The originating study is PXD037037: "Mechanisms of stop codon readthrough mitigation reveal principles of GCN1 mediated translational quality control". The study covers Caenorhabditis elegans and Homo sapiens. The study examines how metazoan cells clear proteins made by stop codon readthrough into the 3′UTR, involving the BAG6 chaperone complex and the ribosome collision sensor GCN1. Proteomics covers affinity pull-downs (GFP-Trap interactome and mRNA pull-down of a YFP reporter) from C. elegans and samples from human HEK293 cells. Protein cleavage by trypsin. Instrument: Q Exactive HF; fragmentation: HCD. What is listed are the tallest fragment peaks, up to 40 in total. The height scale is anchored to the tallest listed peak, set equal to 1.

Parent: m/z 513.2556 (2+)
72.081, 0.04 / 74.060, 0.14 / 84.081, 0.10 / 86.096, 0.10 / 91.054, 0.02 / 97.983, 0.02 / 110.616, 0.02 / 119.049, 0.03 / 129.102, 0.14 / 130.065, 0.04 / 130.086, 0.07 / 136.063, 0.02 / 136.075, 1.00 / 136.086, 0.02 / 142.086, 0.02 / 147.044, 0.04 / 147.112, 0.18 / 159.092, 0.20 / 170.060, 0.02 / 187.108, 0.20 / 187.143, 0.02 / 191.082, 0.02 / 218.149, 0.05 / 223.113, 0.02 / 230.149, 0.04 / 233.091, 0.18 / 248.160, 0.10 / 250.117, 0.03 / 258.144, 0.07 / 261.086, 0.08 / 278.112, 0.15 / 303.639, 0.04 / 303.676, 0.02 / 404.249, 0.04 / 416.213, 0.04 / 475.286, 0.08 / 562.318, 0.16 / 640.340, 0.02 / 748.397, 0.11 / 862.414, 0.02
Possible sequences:
  YNWSAK(+58.01)AK [0.75]
Neutral mass: 1024.497 Da
Fragment ions: 84.081 imm. K-NH3; 129.102 y1-H2O; 130.086 y1-NH3; 136.075 imm. Y; 147.112 y1; 159.092 imm. W; 218.149 y2; 230.149 internal AK(+58.01)-CO; 250.117 a2; 258.144 internal AK(+58.01); 261.086 b2-NH3; 278.112 b2; 404.249 y3; 416.213 internal SAK(+58.01)A; 475.286 y4; 562.318 y5; 748.397 y6